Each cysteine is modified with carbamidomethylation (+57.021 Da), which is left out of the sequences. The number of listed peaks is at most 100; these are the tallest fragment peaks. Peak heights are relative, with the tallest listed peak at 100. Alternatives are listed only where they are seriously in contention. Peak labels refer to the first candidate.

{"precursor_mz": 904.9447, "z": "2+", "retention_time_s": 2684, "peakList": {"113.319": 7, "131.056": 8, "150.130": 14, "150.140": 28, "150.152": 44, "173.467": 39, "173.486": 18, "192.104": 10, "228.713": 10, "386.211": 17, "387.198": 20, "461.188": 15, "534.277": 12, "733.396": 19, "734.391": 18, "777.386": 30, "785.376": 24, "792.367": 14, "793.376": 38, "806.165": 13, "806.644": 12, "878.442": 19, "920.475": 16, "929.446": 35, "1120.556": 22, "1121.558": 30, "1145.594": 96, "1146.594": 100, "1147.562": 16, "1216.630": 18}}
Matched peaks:
- y3, 387.198
- y4, 534.277
- y6, 734.391
- y8, 920.475
- y10, 1145.594
- y11, 1216.630
- y10 13C, 1146.594
Candidate: VFSDGSAPQSVSLFPN(+0.98)R (80%) / other (20%)
Neutral mass: 1807.875 Da

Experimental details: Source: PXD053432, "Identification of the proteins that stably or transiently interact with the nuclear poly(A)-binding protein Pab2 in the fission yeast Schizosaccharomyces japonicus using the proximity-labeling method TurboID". organism=Schizosaccharomyces japonicus. Sample details: material: vegetative cells; genotype: Pab2-TurboID fusion; treatment: bait: Pab2-TurboID proximity labeling; extract: streptavidin enrichment of biotinylated proteins. The sample was digested using trypsin. Fragmentation: HCD; instrument: Orbitrap Fusion.